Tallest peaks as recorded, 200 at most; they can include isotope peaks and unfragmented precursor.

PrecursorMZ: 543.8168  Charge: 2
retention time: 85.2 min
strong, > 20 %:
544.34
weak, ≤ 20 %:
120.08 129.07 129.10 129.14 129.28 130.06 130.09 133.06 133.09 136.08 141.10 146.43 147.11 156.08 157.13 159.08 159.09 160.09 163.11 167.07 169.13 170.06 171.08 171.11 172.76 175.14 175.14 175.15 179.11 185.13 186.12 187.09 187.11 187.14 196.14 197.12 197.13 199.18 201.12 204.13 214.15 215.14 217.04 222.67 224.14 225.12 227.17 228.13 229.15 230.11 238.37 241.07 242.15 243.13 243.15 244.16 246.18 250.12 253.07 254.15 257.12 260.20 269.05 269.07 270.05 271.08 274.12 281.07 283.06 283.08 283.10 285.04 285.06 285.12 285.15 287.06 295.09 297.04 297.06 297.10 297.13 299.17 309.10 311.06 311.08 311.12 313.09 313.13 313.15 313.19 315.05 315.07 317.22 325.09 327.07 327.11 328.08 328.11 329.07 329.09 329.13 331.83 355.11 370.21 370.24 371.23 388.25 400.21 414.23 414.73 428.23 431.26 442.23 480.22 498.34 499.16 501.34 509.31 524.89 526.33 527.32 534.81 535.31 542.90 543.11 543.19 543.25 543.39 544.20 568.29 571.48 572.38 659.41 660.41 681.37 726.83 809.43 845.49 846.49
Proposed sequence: QLWSALQLK (prob. 0.99)
PTMs: none; Molecular formula: C51H83N13O13; Calculated mass: 1085.6233 Da; Intensity explained: 17%; Organism: Homo sapiens; Precursor neutral mass: 1085.619 Da; Peptide ends: one end was not made by the enzyme; Residues the ladder does not order: Q1-L2
Marked peaks: W immonium (159.09), y6 (659.41), a2 (214.15), y7 (845.49), b2 (242.15), y1 (147.11), prec-H2O++ (534.81), b2-H2O (224.14), y1-NH3 (130.09), y1-H2O (129.10), y2 (260.20), y5 (572.38), y7 M+1 (846.49), y3-NH3 (371.23), y4 (501.34), y6 M+1 (660.41), y3 (388.25), b5-H2O (568.29), prec-H2O++ M+1 (535.31), b7-H2O (809.43), W immonium M+1 (160.09), b6-H2O (681.37), y3-H2O (370.24), y7-NH3++ (414.73), internal ALQ (313.19), b3 (428.23), b2 M+1 (243.15), b2-NH3 (225.12)

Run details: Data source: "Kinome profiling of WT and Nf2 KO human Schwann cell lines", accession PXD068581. The sample originates from Homo sapiens. Kinome profiling of an immortalized human Schwann cell line (02.3 2lambda) comparing a control line with three NF2 knockout clones generated by CRISPR-Cas9, to find kinases altered by NF2 loss in schwannoma models. Kinases were enriched by multiplexed inhibitor beads and measured by LC-MS/MS. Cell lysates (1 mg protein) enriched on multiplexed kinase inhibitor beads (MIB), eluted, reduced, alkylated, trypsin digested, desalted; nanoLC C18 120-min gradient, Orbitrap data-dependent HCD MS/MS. Digest: trypsin. The instrument in this experiment was Q Exactive HF; ions were fragmented by HCD.